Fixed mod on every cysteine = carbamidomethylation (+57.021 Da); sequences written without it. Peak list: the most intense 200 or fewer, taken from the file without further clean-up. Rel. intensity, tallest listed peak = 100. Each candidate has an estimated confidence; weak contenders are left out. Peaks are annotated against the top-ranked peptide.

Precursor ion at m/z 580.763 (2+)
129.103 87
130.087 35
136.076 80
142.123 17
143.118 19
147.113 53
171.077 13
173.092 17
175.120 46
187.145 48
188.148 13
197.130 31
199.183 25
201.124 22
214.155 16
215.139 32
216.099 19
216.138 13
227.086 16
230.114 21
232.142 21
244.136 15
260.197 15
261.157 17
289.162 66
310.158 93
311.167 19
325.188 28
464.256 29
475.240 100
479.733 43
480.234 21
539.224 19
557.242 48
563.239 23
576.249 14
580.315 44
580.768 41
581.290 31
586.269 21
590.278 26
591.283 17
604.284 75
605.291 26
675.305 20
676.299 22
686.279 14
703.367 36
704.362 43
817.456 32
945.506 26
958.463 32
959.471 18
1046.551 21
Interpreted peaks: 175.120: y1; 289.162: y2; 475.240: y3; 479.733: y5++; 480.234: y5++ M+1; 539.224: b3-H2O; 557.242: b3; 586.269: y4-H2O; 604.284: y4; 605.291: y4 M+1; 686.279: b4; 958.463: y5; 959.471: y5 M+1
Assignment: SDK(bio)EWNR
Est. probability: 0.90
Intensity explained: 30%
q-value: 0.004
Observed mass: 1159.511 Da

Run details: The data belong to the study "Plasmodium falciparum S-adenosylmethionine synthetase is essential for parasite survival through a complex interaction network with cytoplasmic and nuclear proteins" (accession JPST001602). Conditions of this sample: organism: Plasmodium falciparum; strain: NF54; extract: streptavidin pull-down of biotinylated proteins; method: nanoLC-MS/MS Orbitrap Exploris 480 DDA positive mode. Digested with trypsin. How were the ions fragmented? By HCD.